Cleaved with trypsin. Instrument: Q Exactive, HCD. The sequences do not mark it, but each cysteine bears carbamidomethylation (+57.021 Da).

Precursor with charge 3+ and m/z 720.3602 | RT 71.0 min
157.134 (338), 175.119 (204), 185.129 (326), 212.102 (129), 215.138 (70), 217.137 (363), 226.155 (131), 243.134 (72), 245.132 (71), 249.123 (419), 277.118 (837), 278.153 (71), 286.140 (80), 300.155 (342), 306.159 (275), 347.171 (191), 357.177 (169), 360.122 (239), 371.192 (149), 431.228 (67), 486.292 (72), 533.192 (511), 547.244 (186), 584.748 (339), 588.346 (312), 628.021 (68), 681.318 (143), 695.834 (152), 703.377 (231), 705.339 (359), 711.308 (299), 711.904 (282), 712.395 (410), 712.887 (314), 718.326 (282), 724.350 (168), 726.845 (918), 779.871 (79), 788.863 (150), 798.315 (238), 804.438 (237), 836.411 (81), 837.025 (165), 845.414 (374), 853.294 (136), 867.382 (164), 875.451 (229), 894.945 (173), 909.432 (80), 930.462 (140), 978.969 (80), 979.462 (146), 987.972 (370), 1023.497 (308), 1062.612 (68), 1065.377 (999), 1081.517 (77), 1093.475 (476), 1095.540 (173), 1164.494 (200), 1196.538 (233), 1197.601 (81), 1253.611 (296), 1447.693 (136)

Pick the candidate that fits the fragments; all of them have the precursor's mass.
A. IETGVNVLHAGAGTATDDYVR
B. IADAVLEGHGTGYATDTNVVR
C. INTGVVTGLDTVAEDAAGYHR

B
Tally of matched b and y ions: 4 for A, 19 for B and 2 for C.

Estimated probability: 0.99
Assigned peaks: a2 at 157.134 | y1 at 175.119 | b2 at 185.129 | internal-DAV at 286.140 | b3 at 300.155 | internal-ADAV at 357.177 | b4 at 371.192 | y5 at 588.346 | y13++ at 695.834 | y6 at 703.377 | b7 at 712.395 | y14++ at 724.350 | y15-H2O++ at 779.871 | y15++ at 788.863 | y16-H2O++ at 836.411 | y16++ at 845.414 | y8 at 875.451 | y17++ at 894.945 | y18++ at 930.462 | y19-H2O++ at 978.969 | y19-NH3++ at 979.462 | y19++ at 987.972 | y20++ at 1023.497 | y10 at 1095.540 | y12 at 1253.611 | y14 at 1447.693